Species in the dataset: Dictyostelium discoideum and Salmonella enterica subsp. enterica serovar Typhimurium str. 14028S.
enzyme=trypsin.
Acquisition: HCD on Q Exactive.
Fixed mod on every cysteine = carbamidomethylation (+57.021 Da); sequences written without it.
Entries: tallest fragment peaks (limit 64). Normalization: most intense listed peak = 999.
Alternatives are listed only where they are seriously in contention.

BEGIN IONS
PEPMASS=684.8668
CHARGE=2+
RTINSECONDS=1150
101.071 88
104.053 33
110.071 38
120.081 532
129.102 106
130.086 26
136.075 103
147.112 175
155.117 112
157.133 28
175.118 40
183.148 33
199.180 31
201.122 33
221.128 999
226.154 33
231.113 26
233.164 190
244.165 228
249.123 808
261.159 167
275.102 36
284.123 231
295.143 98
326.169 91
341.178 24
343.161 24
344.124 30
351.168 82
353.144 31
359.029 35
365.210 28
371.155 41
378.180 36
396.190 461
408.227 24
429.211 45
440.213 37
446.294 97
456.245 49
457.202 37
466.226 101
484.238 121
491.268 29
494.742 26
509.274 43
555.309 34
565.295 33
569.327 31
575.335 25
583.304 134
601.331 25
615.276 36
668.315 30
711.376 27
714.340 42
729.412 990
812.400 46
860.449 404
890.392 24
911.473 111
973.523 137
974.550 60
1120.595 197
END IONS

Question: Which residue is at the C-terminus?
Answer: Lysine, written K.

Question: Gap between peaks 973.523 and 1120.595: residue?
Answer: Delta = 147.072; match: phenylalanine (F) (residue mass 147.068).

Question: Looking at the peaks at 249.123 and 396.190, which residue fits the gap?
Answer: The observed gap, 147.067, agrees with the residue mass of phenylalanine (F), 147.068.

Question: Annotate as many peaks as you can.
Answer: 147.112 -> y1 +K, 446.294 -> y4 +SLV, 575.335 -> y5 +E, 729.412 -> y7 +PG, 365.210 -> y7^2+, 860.449 -> y8 +M, 973.523 -> y9 +L, 1120.595 -> y10 +F, 249.123 -> b2 +TF, 396.190 -> b3 +F, 509.274 -> b4 +L, 129.102 -> y1-H2O, 130.086 -> y1-NH3, 231.113 -> b2-H2O, 378.180 -> b3-H2O, 491.268 -> b4-H2O, 221.128 -> a2, 201.122 -> internal SL, 233.164 -> internal FL-CO, 261.159 -> internal FL, 284.123 -> internal PGE, 295.143 -> internal FF, 371.155 -> internal PGES, 408.227 -> internal FFL, 484.238 -> internal PGESL, 583.304 -> internal PGESLV, 104.053 -> imm. M, 120.081 -> imm. F

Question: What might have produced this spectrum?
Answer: TFFLMPGESLVK
Posterior probability: 99%

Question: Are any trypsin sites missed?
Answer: It has none.

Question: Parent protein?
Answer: Major vault protein beta (mvpB, P54659, Dictyostelium discoideum), residues 316 to 327.

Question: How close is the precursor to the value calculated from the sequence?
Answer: Calculation gives m/z 684.8652, hence an error of +2.3 ppm.